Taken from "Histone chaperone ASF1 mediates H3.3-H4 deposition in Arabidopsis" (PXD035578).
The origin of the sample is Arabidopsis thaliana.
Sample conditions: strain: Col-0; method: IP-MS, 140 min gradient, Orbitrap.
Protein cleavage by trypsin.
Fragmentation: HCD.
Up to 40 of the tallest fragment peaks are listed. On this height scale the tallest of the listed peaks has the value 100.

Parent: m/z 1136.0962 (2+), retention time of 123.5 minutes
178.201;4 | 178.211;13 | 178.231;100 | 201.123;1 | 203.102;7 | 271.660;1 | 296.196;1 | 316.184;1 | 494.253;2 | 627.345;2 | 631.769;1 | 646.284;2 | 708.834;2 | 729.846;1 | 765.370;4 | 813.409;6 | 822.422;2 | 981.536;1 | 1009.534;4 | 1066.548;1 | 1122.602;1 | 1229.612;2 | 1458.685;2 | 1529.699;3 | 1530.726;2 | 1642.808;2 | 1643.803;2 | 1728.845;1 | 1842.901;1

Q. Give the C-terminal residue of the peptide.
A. Serine (S).

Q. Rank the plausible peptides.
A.
1. ILREDGEPVGYNDALITVLPS - 99%

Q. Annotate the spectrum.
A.
mz,ion
203.102,y(2)
316.184,y(3)
627.345,b(5)
646.284,int PVGYND
729.846,b(13)(2+)
765.370,b(14)(2+)
813.409,b(7)
981.536,a(9)
1009.534,b(9)
1066.548,b(10)
1229.612,b(11)
1458.685,b(13)
1642.808,b(15)
1643.803,b(15) isotope